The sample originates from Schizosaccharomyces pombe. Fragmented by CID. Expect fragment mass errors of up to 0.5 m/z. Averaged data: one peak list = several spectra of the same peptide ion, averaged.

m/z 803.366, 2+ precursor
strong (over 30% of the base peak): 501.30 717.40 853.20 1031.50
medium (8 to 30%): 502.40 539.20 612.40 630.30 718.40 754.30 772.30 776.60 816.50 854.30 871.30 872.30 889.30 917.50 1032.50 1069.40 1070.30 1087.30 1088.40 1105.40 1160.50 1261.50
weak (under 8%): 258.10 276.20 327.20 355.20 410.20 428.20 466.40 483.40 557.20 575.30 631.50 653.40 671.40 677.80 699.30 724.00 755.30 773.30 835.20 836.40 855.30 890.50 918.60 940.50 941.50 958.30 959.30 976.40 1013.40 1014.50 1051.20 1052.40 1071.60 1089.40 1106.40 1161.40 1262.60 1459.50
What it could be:
  ESQTENTVSEPQEK | 0.99
Theoretical neutral mass: 1604.7166 Da
Share of listed intensity explained: 70%
Cleavages seen: 10 of 13
Taxon: Schizosaccharomyces pombe
Assigned peaks: 276.20: y2 +EK | 501.30: y4 +PQ | 630.30: y5 +E | 717.40: y6 +S | 816.50: y7 +V | 917.50: y8 +T | 1031.50: y9 +N | 1160.50: y10 +E | 1261.50: y11 +T | 575.30: b5 | 889.30: b8 +NTV | 976.40: b9 +S | 1105.40: b10 +E | 1459.50: b13 +PQE | 258.10: y2-H2O | 483.40: y4-H2O | 612.40: y5-H2O | 699.30: y6-H2O | 1013.40: y9-H2O | 327.20: b3-H2O | 428.20: b4-H2O | 557.20: b5-H2O | 671.40: b6-H2O | 772.30: b7-H2O | 871.30: b8-H2O | 958.30: b9-H2O | 1087.30: b10-H2O | 502.40: y4 iso1 | 718.40: y6 iso1 | 872.30: b8-H2O iso1 | 918.60: y8 iso1 | 1032.50: y9 iso1 | 1106.40: b10 iso1 | 1161.40: y10 iso1 | 1262.60: y11 iso1